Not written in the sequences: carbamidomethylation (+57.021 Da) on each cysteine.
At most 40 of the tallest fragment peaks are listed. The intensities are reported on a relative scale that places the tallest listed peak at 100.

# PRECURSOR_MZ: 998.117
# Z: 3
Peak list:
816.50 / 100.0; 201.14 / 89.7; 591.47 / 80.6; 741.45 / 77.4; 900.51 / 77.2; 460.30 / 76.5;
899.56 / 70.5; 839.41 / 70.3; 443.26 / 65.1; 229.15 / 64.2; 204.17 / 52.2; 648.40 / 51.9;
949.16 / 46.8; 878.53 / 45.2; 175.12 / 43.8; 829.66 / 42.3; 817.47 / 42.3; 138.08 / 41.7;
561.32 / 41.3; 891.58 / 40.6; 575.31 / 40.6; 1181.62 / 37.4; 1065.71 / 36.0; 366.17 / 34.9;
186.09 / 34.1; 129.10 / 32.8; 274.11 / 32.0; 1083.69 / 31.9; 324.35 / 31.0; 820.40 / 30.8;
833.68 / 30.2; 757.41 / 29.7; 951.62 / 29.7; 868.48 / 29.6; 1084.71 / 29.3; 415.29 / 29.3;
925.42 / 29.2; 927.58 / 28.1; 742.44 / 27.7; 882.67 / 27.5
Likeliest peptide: no confident match

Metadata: This sample is of Homo sapiens origin. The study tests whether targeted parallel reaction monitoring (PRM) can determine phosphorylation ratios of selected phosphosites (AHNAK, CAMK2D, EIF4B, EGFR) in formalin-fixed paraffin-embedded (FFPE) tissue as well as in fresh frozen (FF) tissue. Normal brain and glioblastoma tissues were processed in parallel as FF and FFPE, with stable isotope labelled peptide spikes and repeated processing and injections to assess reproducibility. Experimental condition: material: fresh frozen brain tissue; clinical group: normal brain. What were the spectra measured on? Orbitrap Fusion Lumos. Low-resolution MS/MS; allow 0.5 m/z on fragment masses.